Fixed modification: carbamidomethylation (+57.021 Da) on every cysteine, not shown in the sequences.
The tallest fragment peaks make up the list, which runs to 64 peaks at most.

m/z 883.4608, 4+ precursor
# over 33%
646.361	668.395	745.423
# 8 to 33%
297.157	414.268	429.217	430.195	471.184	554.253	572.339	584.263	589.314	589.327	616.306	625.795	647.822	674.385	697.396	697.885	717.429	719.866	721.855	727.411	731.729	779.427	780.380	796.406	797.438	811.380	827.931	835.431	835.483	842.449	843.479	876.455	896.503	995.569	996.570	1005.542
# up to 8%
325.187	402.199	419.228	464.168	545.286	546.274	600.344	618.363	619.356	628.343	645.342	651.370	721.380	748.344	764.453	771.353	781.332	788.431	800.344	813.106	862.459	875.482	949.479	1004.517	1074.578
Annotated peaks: 297.16 internal PAGA; 430.20 internal SNDL; 471.18 internal PGSND; 584.26 internal PGSNDL; 589.33 y12-NH3++; 618.36 a7; 628.34 b7-H2O; 646.36 b7; 651.37 y6-NH3; 668.40 y6; 717.43 a8; 727.41 b8-H2O; 745.42 b8; 779.43 y7-H2O; 797.44 y7; 896.50 y8; 995.57 y9; 996.57 y9 M+1
Sequence: FGVAASLVPGSNDLINMSFAFTPAGAVVEPPVEVK, uncertain
Measured neutral mass: 3529.814 Da

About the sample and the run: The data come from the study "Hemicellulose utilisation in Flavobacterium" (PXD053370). Organism: Flavobacterium sp. F52. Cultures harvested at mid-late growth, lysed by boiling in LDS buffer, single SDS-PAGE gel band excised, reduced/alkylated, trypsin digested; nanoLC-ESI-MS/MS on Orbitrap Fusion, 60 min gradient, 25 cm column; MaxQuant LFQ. The sample: strain: DSM2064 (UW101); material: whole cells; medium: minimal A medium with glucose. The protein sample was treated with trypsin for digestion. Mass spectrometer: Orbitrap Fusion.